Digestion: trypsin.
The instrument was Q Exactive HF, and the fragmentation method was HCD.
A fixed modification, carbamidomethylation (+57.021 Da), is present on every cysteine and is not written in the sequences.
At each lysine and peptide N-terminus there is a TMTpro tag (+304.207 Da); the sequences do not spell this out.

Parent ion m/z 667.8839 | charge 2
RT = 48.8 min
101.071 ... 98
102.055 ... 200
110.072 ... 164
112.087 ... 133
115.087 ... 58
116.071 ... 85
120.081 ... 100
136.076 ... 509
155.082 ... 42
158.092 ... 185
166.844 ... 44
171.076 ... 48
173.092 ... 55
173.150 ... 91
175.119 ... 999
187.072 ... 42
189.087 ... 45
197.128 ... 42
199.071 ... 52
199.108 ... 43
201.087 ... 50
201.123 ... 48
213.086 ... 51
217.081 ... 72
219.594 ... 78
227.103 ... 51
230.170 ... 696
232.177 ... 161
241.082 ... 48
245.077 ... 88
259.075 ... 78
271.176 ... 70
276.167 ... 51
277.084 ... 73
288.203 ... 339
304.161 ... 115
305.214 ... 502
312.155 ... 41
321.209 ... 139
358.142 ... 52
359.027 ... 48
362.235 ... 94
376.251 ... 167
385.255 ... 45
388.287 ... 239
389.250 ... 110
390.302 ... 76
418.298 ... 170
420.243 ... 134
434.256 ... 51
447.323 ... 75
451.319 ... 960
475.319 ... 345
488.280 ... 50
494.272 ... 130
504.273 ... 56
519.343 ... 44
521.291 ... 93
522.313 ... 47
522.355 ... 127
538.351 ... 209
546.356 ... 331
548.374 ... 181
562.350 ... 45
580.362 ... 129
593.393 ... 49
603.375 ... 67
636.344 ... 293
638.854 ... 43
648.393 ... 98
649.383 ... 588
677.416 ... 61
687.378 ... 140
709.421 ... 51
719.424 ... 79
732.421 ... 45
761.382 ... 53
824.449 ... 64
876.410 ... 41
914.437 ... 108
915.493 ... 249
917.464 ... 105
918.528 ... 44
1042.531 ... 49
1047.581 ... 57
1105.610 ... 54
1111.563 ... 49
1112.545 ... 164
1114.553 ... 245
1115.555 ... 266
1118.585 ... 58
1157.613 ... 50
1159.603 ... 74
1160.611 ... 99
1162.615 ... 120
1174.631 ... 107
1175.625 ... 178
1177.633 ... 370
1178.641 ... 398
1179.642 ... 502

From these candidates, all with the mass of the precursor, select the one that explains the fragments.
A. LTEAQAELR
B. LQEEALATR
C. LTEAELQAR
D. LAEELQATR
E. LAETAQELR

The answer is A. Ion types: b and y; matched: 11 for A, 5 for B, 7 for C, 4 for D and 7 for E.

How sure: 99%
Peaks accounted for:
ion	m/z
imm(Q)	101.071
imm(E)	102.055
imm(R-NH3)	112.087
y(1)-NH3	158.092
y(1)	175.119
y(2)-NH3	271.176
y(2)	288.203
cleaved tag	305.214
a(1)	390.302
b(1)	418.298
y(4)	488.280
b(2)	519.343
b(3)	648.393
y(6)	687.378
b(4)	719.424
y(8)	917.464
b(6)	918.528
b(7)	1047.581